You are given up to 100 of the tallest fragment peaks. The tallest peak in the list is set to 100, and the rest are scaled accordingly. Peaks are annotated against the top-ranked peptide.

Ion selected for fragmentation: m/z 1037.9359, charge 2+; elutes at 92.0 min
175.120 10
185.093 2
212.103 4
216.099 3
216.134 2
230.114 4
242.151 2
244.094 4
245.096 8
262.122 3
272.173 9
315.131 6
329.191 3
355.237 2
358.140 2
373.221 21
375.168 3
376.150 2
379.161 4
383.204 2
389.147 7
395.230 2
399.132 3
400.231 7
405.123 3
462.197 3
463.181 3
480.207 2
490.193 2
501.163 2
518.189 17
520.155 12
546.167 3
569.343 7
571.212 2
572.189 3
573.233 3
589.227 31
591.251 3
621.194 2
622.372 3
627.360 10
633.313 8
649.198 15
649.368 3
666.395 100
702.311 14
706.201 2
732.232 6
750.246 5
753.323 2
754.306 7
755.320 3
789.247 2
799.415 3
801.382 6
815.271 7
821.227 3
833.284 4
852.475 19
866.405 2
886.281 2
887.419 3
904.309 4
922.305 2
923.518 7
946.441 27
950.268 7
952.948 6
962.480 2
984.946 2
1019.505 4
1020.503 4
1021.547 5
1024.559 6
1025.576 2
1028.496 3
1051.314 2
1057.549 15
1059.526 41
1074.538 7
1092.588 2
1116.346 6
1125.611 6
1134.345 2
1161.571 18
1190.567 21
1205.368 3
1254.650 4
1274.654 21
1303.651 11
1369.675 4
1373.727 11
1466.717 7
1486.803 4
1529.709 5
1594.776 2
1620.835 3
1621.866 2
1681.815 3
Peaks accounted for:
y1 175.12
y2 272.17
y3 373.22
internal PPVT 395.23
b4 399.13
internal PM[Oxidation]C[Carbamidomethyl]D 520.16
b5 546.17
y5 569.34
internal PM[Oxidation]C[Carbamidomethyl]DE 649.20
y6-NH3 649.37
y6 666.40
b6 706.20
internal PM[Oxidation]C[Carbamidomethyl]DET 750.25
b7 821.23
y7 852.48
y8 923.52
b8 950.27
y9 1024.56
b9 1051.31
y10 1125.61
b10-H2O 1134.35
y11 1254.65
y12 1369.68
y13 1529.71
Shortlist: {"C[Pyro-carbamidomethyl]SAPM[Oxidation]C[Carbamidomethyl]DETTAWPPVTPR": "70%"}
Observed mass: 2073.857 Da

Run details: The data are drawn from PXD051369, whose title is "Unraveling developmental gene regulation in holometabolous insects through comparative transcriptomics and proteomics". Sampled organism(s): Bombyx mori. Sample details: material: whole animal; time: pupa, day 3 post-pupation; stage: pupa. enzyme=trypsin. Instrument used: Orbitrap Exploris 480. Fragmentation used: HCD.